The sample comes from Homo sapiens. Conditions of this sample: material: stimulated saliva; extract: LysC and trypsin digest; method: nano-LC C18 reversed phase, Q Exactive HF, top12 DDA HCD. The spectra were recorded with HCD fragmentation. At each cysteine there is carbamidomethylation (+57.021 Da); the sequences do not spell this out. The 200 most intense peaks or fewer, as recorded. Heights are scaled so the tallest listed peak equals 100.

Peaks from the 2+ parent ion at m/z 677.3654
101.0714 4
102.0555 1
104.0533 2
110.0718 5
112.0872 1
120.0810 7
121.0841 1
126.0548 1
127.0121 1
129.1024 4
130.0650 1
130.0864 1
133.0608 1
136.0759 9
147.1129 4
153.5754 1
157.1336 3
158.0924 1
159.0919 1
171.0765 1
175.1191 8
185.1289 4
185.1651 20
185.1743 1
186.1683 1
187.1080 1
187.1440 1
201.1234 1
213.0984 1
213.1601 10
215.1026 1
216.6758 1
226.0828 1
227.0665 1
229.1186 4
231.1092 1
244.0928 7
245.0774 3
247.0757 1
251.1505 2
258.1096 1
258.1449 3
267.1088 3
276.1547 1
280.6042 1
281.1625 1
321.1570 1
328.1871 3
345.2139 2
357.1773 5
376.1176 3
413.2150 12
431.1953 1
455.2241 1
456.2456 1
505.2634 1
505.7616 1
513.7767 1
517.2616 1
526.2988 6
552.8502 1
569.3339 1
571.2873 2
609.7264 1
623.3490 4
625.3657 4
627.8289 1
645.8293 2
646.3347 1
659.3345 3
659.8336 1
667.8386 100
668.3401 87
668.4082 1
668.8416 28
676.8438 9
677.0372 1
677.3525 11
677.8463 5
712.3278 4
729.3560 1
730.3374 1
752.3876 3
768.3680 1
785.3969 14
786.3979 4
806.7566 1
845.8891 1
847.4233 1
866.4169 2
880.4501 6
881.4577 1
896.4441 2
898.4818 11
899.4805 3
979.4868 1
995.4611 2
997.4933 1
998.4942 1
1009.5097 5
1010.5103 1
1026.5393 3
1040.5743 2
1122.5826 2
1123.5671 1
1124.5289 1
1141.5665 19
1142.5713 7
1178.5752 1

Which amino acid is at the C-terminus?
Lysine [K].

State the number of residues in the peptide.
11 residues.

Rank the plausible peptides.
VLN[Deamidated]QLCVLHEK
Estimated confidence: 99%

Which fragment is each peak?
m/z 147.1129: y1
m/z 276.1547: y2
m/z 413.2150: y3
m/z 526.2988: y4
m/z 625.3657: y5
m/z 785.3969: y6
m/z 898.4818: y7
m/z 1026.5393: y8
m/z 513.7767: y8++
m/z 1141.5665: y9
m/z 571.2873: y9++
m/z 627.8289: y10++
m/z 213.1601: b2
m/z 328.1871: b3
m/z 456.2456: b4
m/z 569.3339: b5
m/z 729.3560: b6
m/z 129.1024: y1-H2O
m/z 130.0864: y1-NH3
m/z 258.1449: y2-H2O
m/z 768.3680: y6-NH3
m/z 1009.5097: y8-NH3
m/z 505.2634: y8-NH3++
m/z 1123.5671: y9-H2O
m/z 712.3278: b6-NH3
m/z 185.1651: a2
m/z 357.1773: LN[Deamidated]Q internal
m/z 101.0714: Q immonium
m/z 102.0555: E immonium
m/z 110.0718: H immonium
m/z 186.1683: a2 isotope
m/z 505.7616: y8-NH3++ isotope
m/z 786.3979: y6 isotope
m/z 899.4805: y7 isotope
m/z 1010.5103: y8-NH3 isotope
m/z 1142.5713: y9 isotope

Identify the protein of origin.
Albumin (ALB, P02768), residues 480 to 490.